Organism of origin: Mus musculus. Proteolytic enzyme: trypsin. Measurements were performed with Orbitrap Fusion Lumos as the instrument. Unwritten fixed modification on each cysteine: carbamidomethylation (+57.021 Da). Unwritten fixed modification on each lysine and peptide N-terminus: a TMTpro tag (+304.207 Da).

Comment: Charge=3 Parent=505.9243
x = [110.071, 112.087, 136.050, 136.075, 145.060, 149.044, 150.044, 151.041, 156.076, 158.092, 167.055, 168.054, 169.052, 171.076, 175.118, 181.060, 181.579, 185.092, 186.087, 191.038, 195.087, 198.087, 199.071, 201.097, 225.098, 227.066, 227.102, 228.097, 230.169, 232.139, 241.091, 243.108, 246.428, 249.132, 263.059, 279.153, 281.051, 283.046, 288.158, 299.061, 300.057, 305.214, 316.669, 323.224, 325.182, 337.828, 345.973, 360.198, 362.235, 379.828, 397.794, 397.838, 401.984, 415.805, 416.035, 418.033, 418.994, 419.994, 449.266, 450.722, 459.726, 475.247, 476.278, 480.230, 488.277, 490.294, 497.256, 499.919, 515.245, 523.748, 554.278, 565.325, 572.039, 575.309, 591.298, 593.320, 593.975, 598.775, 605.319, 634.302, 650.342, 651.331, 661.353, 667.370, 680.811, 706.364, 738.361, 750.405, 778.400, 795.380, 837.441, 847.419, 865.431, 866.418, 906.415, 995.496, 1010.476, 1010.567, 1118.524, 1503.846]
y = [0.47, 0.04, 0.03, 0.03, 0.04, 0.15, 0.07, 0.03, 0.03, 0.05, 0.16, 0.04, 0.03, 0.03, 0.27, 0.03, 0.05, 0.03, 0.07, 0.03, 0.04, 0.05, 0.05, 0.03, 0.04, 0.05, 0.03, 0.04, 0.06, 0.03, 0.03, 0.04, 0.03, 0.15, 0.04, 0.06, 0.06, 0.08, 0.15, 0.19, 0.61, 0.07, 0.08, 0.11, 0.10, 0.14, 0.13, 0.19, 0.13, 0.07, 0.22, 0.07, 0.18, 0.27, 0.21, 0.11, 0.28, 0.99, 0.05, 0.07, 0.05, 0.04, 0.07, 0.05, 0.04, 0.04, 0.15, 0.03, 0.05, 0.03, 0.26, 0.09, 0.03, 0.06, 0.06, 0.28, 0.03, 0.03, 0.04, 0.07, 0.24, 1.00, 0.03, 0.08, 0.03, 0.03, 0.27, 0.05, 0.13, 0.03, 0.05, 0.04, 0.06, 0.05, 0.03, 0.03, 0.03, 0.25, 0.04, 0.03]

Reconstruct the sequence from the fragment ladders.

Precursor m/z = 505.9243, charge = 3+, neutral mass = 1514.751 Da.

y series, read from the C-terminus, starting from water plus a proton (19.018):
y1 175.118: +156.100 = R
y3 360.198: +185.080 = a gap that could be A + N, or G + Q
y4 497.256: +137.058 = H
y5 554.278: +57.022 = G
y6 651.331: +97.053 = P
y7 738.361: +87.030 = S
y8 866.418: +128.057 = Q
y10 1010.476: +144.058 = a gap that could be G + S
The whole peptide (MH+) lies 505.28 above the last y ion, matching a gap that could be N + S, after taking off the terminal +304.21

The b series is read from the N-terminus and starts from a proton (1.007):
b1 362.235: +361.228 = G with the terminal +304.21
b2 449.266: +87.031 = S
b4 593.320: +144.054 = a gap that could be G + S
b5 650.342: +57.022 = G
b6 778.400: +128.058 = Q
b7 865.431: +87.031 = S

b 449.266 plus y 1010.476 differs from the neutral mass plus two protons by 57.02 = G
b 593.320 plus y 1010.476 differs from the neutral mass plus two protons by 87.03 = S

That gives GSGSGQSPGH[185.080 Da]R; these steps do not settle the rest.

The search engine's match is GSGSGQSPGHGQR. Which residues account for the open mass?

GQ weighs 185.080, for the gap of 185.080.
The whole peptide comes to 1514.751 Da, against 1514.751 measured.

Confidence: firm
Labelled peaks: 110.071 = immonium H, 112.087 = immonium R-NH3, 158.092 = y(1)-NH3, 175.118 = y(1), 249.132 = y(4) 2+, 305.214 = whole tag, 360.198 = y(3), 362.235 = b(1), 449.266 = b(2), 480.230 = y(4)-NH3, 488.277 = b(3)-H2O, 497.256 = y(4), 499.919 = prec-H2O 3+, 554.278 = y(5), 565.325 = a(4), 575.309 = b(4)-H2O, 593.320 = b(4), 634.302 = y(6)-NH3, 650.342 = b(5), 651.331 = y(6), 738.361 = y(7), 750.405 = a(6), 778.400 = b(6), 837.441 = a(7), 847.419 = b(7)-H2O, 865.431 = b(7), 866.418 = y(8), 906.415 = y(9)-NH3, 1010.476 = y(10)